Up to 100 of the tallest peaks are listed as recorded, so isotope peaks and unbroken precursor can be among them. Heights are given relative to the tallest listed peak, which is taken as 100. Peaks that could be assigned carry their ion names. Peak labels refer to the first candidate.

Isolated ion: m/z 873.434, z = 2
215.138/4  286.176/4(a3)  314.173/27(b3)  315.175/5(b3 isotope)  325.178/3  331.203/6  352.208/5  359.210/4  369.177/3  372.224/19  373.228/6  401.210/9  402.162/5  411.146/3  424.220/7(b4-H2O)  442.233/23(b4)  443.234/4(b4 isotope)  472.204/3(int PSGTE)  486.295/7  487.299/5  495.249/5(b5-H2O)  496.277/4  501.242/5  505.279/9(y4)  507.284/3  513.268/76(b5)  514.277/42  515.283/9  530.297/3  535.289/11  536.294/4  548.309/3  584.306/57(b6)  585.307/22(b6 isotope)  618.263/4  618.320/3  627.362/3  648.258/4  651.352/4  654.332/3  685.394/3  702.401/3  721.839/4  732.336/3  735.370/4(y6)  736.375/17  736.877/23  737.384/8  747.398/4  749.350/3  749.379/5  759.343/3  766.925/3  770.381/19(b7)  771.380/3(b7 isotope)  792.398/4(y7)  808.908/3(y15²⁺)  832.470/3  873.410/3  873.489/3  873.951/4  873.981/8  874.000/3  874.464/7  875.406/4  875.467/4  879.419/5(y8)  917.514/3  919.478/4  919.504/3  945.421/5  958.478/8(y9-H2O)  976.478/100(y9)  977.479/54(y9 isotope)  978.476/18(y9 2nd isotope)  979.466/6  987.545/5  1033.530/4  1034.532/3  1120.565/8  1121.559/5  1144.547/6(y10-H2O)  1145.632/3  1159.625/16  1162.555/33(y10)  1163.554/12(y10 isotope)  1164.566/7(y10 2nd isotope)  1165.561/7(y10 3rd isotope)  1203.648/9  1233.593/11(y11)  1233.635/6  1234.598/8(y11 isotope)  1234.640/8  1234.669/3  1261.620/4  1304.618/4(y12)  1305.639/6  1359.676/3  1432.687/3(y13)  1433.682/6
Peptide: [+42.0106]-SAIQAAWPSGTEC[+71.0371]IAK, probability 99%
Formula: C76H120N20O25S
Calculated monoisotopic mass: 1744.8454 Da
Intensity explained: 57%
Bonds covered: 10 of 15
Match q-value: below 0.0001
Source protein: Tyrosine-protein kinase CSK (CSK, P41240)
Protein positions: 2-17
Neutral mass: 1744.853 Da
Stretches of unproven order: A2-I3, T11-E12, C13-K16

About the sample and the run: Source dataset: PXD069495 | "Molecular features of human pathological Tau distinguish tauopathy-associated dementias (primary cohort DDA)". This sample is of Homo sapiens origin. The sample: material: cerebral cortex; clinical group: Alzheimer disease; extract: sarkosyl-insoluble fraction. The enzyme used for digestion was trypsin. The mass spectrometer used for acquisition was timsTOF Pro.